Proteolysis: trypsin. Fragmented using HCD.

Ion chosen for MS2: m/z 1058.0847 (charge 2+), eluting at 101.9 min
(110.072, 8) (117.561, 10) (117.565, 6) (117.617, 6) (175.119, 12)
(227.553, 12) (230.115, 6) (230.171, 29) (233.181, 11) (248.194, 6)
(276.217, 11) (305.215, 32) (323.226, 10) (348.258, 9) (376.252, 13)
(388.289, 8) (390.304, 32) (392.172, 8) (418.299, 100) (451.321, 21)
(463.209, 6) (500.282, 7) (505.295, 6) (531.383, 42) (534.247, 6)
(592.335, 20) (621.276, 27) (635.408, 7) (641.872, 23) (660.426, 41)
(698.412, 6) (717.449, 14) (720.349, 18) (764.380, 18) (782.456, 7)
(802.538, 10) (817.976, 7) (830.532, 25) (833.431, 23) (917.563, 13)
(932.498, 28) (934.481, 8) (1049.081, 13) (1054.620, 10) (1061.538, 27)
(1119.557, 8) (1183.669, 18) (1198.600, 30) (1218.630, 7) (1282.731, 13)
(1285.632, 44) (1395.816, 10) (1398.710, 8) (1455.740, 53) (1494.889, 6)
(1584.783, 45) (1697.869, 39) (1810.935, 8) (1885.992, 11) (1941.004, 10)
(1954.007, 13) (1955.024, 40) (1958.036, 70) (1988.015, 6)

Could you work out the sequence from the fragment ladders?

The neutral mass is 2114.155 Da for the 2+ precursor at m/z 1058.0847.

Beginning at water plus a proton (19.018), read the y ions from the C-terminus:
y1 175.119: +156.101 = R
y3 392.172: +217.053 = possibly C(+57.02) + G
y4 463.209: +71.037 = A
y5 534.247: +71.038 = A
y6 621.276: +87.029 = S
y7 720.349: +99.073 = V
y8 833.431: +113.082 = L/I
y9 932.498: +99.067 = V
y10 1061.538: +129.040 = E
y11 1198.600: +137.062 = H
y12 1285.632: +87.032 = S
y13 1398.710: +113.078 = L/I
y14 1455.740: +57.030 = G
y15 1584.783: +129.043 = E
y16 1697.869: +113.086 = L/I
Whole peptide (MH+) minus the last y ion: 417.29 = L/I with the terminal +304.21

In the b series, reading runs from the N-terminus and begins at a proton (1.007):
b1 418.299: +417.292 = L/I with the terminal +304.21
b2 531.383: +113.084 = L/I
b3 660.426: +129.043 = E
b4 717.449: +57.023 = G
b5 830.532: +113.083 = L/I
b6 917.563: +87.031 = S
b7 1054.620: +137.057 = H
b8 1183.669: +129.049 = E
b9 1282.731: +99.062 = V
b10 1395.816: +113.085 = L/I
b11 1494.889: +99.073 = V

So far the sequence reads (tmtpro)-LLEGLSHEVLVSAA(217.053 Da)R, with masses in place of the unread parts. Read L as L or I.

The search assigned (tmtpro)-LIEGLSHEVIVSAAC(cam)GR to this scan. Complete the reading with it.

217.053 Da is C(cam)G, whose residues add up to 217.052.
Total: 2114.148 Da calculated, 2114.155 Da from the precursor.

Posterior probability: 0.99
Ion assignments:
| m/z | ion |
|---|---|
| 175.119 | y1 |
| 392.172 | y3 |
| 463.209 | y4 |
| 534.247 | y5 |
| 621.276 | y6 |
| 720.349 | y7 |
| 833.431 | y8 |
| 932.498 | y9 |
| 1061.538 | y10 |
| 1198.600 | y11 |
| 1285.632 | y12 |
| 1398.710 | y13 |
| 1455.740 | y14 |
| 1584.783 | y15 |
| 1697.869 | y16 |
| 418.299 | b1 |
| 531.383 | b2 |
| 660.426 | b3 |
| 717.449 | b4 |
| 830.532 | b5 |
| 917.563 | b6 |
| 1054.620 | b7 |
| 1183.669 | b8 |
| 592.335 | b8++ |
| 1282.731 | b9 |
| 641.872 | b9++ |
| 1395.816 | b10 |
| 698.412 | b10++ |
| 1494.889 | b11 |
| 782.456 | b12-H2O++ |
| 817.976 | b13-H2O++ |
| 390.304 | a1 |
| 802.538 | a5 |
| 1049.081 | p-H2O++ |
| 230.115 | internal SAA |
| 110.072 | immonium H |
| 305.215 | cleaved tag |